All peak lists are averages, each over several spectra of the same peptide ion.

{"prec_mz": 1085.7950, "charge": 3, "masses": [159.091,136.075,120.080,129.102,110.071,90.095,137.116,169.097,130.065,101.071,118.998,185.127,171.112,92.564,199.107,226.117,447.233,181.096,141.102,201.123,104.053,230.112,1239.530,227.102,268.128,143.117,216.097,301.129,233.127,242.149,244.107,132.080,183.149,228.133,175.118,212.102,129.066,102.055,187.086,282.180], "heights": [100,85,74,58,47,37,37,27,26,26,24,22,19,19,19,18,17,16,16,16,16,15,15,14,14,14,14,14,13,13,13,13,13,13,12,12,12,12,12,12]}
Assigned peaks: 447.233 is y3, 1239.530 is y11, 129.066 is b2, 129.102 is y1-H2O, 101.071 is a2, 171.112 is int PT-CO, 181.096 is int PT-H2O, 199.107 is int PT, 201.123 is int LS, 216.097 is int NT, 227.102 is int EP, 244.107 is int GW, 301.129 is int HY, 102.055 is E immonium, 104.053 is M immonium, 110.071 is H immonium, 120.080 is F immonium, 136.075 is Y immonium, 159.091 is W immonium
Putative peptide: AGWCADYN[+0.9840]EPTSFLN[+0.9840]TMLSNSSMNTAHYK
Match confidence: tentative

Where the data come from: The sample was obtained from Escherichia coli. Acquired with HCD fragmentation.